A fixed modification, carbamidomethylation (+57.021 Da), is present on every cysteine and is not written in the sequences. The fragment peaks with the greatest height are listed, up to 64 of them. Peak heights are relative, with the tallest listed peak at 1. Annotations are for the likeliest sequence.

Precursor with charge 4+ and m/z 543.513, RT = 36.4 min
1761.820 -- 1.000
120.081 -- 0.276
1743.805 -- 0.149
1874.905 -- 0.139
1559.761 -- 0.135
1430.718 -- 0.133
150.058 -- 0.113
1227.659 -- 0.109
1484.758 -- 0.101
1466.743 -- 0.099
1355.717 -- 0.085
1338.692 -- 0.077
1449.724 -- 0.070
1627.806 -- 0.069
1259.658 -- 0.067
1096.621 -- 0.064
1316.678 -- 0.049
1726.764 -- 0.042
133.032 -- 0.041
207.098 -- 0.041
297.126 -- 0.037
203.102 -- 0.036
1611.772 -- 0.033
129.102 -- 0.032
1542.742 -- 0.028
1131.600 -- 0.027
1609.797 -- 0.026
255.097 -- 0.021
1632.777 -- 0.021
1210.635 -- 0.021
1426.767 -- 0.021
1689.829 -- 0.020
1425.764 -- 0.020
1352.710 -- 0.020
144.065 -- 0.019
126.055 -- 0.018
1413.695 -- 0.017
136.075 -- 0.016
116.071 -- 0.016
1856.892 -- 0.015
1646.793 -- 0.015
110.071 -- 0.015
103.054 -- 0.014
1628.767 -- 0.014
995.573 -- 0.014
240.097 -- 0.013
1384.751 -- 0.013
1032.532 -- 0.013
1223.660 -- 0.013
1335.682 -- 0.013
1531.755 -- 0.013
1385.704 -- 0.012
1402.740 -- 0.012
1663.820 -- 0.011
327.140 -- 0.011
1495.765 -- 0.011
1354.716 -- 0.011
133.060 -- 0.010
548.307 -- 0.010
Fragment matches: 110.071 = imm. H, 120.081 = imm. F, 150.058 = y1, 297.126 = y2, 1032.532 = b8, 1131.600 = b9, 1259.658 = b10, 1316.678 = b11, 1413.695 = b12-NH3, 1430.718 = b12, 1542.742 = b13-NH3, 1559.761 = b13, 1646.793 = b14, 1743.805 = b15-H2O, 1761.820 = b15, 1856.892 = b16-H2O, 1874.905 = b16
Candidates, best first:
  ERPVQHREVQGNESDLFM | confident
Chemical formula: C91H143N29O31S | Cleavages seen: 10 of 17 | From protein: Macrophage-capping protein (Capg, P24452) | Taxon: Mus musculus | Neutral mass: 2170.023 Da | Order not shown by the fragments: E1-E8

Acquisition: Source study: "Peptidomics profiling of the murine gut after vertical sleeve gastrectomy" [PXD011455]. The analysed material came from Mus musculus. Sample details: extract: 80% acetonitrile supernatant, HLB solid phase extraction, reduced and alkylated peptides. Protease digestion: not performed. The data come from Q Exactive.